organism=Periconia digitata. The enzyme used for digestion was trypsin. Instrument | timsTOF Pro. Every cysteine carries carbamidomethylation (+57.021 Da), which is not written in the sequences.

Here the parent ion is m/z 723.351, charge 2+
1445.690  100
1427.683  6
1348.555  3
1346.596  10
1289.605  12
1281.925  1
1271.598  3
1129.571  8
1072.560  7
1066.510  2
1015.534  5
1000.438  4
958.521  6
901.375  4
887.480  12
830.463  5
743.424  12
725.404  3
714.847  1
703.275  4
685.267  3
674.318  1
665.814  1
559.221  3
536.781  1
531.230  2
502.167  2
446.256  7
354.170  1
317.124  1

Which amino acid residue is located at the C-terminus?
K (lysine).

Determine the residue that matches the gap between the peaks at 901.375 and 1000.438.
With a residue mass of 99.068, valine (V) matches the gap of 99.063.

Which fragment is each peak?
446.256 y4, 743.424 y7 +PTV, 830.463 y8 +S, 887.480 y9 +G, 958.521 y10 +A, 1015.534 y11 +G, 1072.560 y12 +G, 536.781 y12^2, 1129.571 y13 +G, 1289.605 y14 +C, 317.124 b3 +VGC, 559.221 b7, 703.275 b9 +GS, 901.375 b11 +PT, 1000.438 b12 +V, 725.404 y7-H2O, 1271.598 y14-H2O, 685.267 b9-H2O, 531.230 a7, 714.847 parent-NH3^2, 1445.690 parent

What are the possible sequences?
VGCGGGAGSPTVGIEK (99%)

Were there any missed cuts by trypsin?
No missed cleavages.

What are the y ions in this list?
y4, y7, y8, y9, y10, y11, y12, y13 and y14.

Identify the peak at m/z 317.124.
The ion b3 gives the peak at m/z 317.124; it corresponds to the first 3 residues (VGC), charge 1+.

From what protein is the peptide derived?
Hydantoinase (PDIGIT_LOCUS2254, A0A9W4U4Q6), residues 660 to 675.